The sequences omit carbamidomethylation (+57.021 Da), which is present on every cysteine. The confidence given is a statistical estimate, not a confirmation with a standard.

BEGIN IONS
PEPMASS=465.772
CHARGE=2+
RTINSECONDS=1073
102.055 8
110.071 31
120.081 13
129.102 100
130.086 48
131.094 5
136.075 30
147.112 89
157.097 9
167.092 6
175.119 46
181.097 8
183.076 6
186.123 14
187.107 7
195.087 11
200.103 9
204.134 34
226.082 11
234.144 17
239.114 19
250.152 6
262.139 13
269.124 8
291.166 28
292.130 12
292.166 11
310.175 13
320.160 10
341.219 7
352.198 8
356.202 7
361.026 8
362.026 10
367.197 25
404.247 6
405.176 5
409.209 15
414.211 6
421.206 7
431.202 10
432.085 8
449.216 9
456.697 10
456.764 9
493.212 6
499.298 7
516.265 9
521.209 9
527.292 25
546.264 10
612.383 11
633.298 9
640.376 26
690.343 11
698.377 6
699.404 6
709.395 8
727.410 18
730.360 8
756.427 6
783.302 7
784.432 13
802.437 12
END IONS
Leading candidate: ARDAILSGK (firm)
Formula: C39H71N13O13 | Matched intensity: 47% | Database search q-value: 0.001 | Order not shown by the fragments: A1-R2, D3-A4
What each peak is: {"y1-H2O": 129.102, "y1": 147.112, "y1-NH3": 130.086, "y2": 204.134, "y3": 291.166, "b6": 640.376, "b5": 527.292, "b7": 727.410, "y2-H2O": 186.123, "b8": 784.432, "a6": 612.383, "parent-H2O++": 456.764, "b7-H2O": 709.395, "y7++": 352.198, "a5": 499.298, "y2-NH3": 187.107, "y4": 404.247, "b4": 414.211}

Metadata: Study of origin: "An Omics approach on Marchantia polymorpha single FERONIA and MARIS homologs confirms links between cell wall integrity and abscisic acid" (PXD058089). Species of origin: Marchantia polymorpha. Experimental condition: run type: fraction series; material: thallus with rhizoids; pooled conditions: Tak-1, Tak-2, Mpfer-1, Mpmri-1; extract: strong cation exchange fractionation; fraction: SCX fraction 8. Digested with trypsin. Instrument and fragmentation method: Q Exactive Plus, HCD.